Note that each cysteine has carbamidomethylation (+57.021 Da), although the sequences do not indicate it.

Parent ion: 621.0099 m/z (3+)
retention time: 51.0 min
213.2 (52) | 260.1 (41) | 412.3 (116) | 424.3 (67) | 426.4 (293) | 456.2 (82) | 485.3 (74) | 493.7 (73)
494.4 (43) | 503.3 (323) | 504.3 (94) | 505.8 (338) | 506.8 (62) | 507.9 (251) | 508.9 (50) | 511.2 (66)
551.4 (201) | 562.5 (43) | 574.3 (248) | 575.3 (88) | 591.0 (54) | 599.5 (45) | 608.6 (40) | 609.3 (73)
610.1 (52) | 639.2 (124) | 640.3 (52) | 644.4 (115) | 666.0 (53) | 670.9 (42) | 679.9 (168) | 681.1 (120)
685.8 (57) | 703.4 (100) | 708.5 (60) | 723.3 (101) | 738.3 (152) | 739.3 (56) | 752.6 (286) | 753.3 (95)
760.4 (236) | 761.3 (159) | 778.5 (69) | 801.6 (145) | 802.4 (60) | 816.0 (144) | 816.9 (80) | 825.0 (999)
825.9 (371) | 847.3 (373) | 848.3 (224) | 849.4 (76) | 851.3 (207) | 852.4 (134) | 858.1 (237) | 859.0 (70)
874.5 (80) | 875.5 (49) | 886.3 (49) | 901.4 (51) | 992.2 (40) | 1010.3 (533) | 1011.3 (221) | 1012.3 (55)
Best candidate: IVKDPQGIYSWAGWIK
Assignment confidence: 0.90
Runners-up: none
Calculated mass: 1859.9934 Da | Precursor error: +7.8 ppm | Bonds covered: 12 of 15 | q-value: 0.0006 | From protein: 9530003J23Rik protein (Lyz3, Q8BM26) | Residues: 120-135 | Protein's organism: Mus musculus | Order not shown by the fragments: K3-D4, P5-G7
Fragment matches: 213.2 (b2), 260.1 (y2), 426.4 (b8++), 456.2 (b4), 503.3 (y4), 504.3 (y4 M+1), 505.8 (y8++), 507.9 (b9++), 551.4 (b10++), 562.5 (y9++), 574.3 (y5), 575.3 (y5 M+1), 644.4 (b11++), 679.9 (b12++), 703.4 (y12++), 708.5 (b13++), 738.3 (b7), 739.3 (b7 M+1), 760.4 (y6), 801.6 (b14++), 816.0 (y14-H2O++), 825.0 (y14++), 847.3 (y7), 848.3 (y7 M+1), 851.3 (b8), 852.4 (b8 M+1), 858.1 (b15++), 874.5 (y15++), 1010.3 (y8), 1011.3 (y8 M+1)

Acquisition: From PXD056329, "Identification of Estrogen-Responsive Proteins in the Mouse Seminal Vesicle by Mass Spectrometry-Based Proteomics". Species: Mus musculus. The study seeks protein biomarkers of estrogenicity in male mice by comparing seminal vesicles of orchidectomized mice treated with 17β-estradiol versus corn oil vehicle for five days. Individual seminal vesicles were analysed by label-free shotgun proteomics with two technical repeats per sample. Sample details: strain: CD-1; material: seminal vesicle; health: orchidectomized; treatment: vehicle (corn oil); time: 5 days daily injection, 24 h after last dose. The digest was prepared with trypsin. The instrument was LTQ Orbitrap Velos. MS2 resolution: low (0.5 m/z tolerance).